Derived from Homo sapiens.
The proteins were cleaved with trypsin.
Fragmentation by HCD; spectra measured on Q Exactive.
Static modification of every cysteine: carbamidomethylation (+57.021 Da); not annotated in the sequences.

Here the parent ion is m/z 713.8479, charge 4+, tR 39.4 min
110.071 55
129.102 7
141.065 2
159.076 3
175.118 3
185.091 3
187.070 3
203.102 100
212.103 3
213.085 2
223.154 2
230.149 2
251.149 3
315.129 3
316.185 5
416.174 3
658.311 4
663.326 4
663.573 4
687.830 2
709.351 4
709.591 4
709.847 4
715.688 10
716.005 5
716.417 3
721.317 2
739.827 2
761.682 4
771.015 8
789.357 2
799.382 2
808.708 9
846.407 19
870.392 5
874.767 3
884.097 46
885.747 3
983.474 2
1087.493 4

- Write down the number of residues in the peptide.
  25 residues.

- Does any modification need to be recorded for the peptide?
  No modification to report.

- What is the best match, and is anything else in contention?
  {"GEQTKNPDLHEDNVTEQTHHIIIPS": "99%"}

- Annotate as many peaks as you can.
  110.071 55 imm(H)
129.102 7 ?
141.065 2 ?
159.076 3 a2
175.118 3 ?
185.091 3 y2-H2O
187.070 3 b2
203.102 100 y2
212.103 3 internal-NP
213.085 2 internal-PD
223.154 2 internal-LH-CO
230.149 2 internal-TK
251.149 3 internal-LH
315.129 3 b3
316.185 5 y3
416.174 3 b4
658.311 4 b6
663.326 4 ?
663.573 4 ?
687.830 2 ?
709.351 4 parent-H2O^4
709.591 4 parent-NH3^4
709.847 4 parent-NH3^4+i
715.688 10 ?
716.005 5 ?
716.417 3 ?
721.317 2 ?
739.827 2 b13^2
761.682 4 ?
771.015 8 b20^3
789.357 2 b14^2
799.382 2 ?
808.708 9 b21^3
846.407 19 b22^3
870.392 5 b8
874.767 3 ?
884.097 46 b23^3
885.747 3 ?
983.474 2 b9
1087.493 4 b19^2